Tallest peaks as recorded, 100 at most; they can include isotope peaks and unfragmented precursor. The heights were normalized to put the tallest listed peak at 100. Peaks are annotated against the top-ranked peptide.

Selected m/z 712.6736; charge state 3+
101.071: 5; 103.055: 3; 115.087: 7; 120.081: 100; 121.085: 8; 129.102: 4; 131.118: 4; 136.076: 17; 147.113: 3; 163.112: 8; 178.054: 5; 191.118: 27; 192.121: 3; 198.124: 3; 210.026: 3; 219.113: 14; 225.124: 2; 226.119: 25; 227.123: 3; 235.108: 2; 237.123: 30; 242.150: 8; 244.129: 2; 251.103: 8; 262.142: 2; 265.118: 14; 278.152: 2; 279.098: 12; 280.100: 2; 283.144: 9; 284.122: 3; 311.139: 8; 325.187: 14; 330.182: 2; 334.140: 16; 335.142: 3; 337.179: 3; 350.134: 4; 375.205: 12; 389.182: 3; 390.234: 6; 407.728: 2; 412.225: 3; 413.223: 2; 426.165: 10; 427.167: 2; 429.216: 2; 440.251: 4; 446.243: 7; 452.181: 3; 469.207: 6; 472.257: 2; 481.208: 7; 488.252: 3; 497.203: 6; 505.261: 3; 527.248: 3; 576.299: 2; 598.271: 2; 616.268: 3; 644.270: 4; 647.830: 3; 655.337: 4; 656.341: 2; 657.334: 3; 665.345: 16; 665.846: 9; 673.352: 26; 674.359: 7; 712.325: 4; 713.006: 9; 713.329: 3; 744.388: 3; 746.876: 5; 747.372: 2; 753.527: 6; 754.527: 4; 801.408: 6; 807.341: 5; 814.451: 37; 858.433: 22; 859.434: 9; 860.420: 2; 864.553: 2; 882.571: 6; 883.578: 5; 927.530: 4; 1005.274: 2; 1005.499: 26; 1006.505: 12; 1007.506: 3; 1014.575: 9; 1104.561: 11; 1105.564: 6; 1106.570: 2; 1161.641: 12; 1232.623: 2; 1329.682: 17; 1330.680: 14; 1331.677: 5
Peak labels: 147.11 y1 +K; 262.14 y2 +D; 390.23 y3 +K; 505.26 y4 +D; 576.30 y5 +A; 673.35 y6 +P; 337.18 y6²⁺; 744.39 y7 +A; 801.41 y8 +G; 858.43 y9 +G; 1005.50 y10 +F; 1104.56 y11 +V; 1232.62 y12 +Q; 1329.68 y13 +P; 665.35 y13²⁺; 746.88 y14²⁺ +Y; 219.11 b2 +FA; 334.14 b3 +D; 497.20 b4 +Y; 644.27 b5 +F; 807.34 b6 +Y; 129.10 y1-H2O; 244.13 y2-H2O; 655.34 y6-H2O; 191.12 a2; 469.21 a4; 198.12 int. PQ-CO; 226.12 int. PQ; 251.10 int. DY-CO; 279.10 int. DY; 283.14 int. YF-CO; 284.12 int. PAD; 311.14 int. YF; 325.19 int. PQV; 350.13 int. ADY; 389.18 int. YPQ; 426.17 int. DYF; 472.26 int. PQVF; 488.25 int. YPQV; 527.25 int. PADKD; 101.07 imm(Q); 120.08 imm(F); 136.08 imm(Y); 121.09 imm(F) 13C; 192.12 a2 13C; 227.12 int. PQ 13C; 280.10 int. DY 13C; 335.14 b3 13C; 427.17 int. DYF 13C; 656.34 y6-H2O 13C; 665.85 y13²⁺ 13C; 674.36 y6 13C; 747.37 y14²⁺ 13C; 859.43 y9 13C; 1006.51 y10 13C; 1007.51 y10 13C2; 1105.56 y11 13C; 1106.57 y11 13C2; 1330.68 y13 13C; 1331.68 y13 13C2
Match: FADYFYPQVFGGAPADKDK (prob. 99%)
Formula: C102H138N22O29 | Calculated mass: 2135.0000 Da | Mass error: -0.5 ppm | Share of listed intensity explained: 69% | Bonds covered: 17 of 18 | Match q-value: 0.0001 | Stretches of unproven order: F1-A2
Apparently also in the isolation window: TYFSLPATVAPMK, charge 2, m/z 713.38; its peaks: 265.12 b2; 278.15 y2; 375.21 y3; 446.24 y4; 814.45 y8; 927.53 y9; 1161.64 y11

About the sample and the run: Protease used: trypsin. The spectra come from Q Exactive, and fragmentation was by HCD.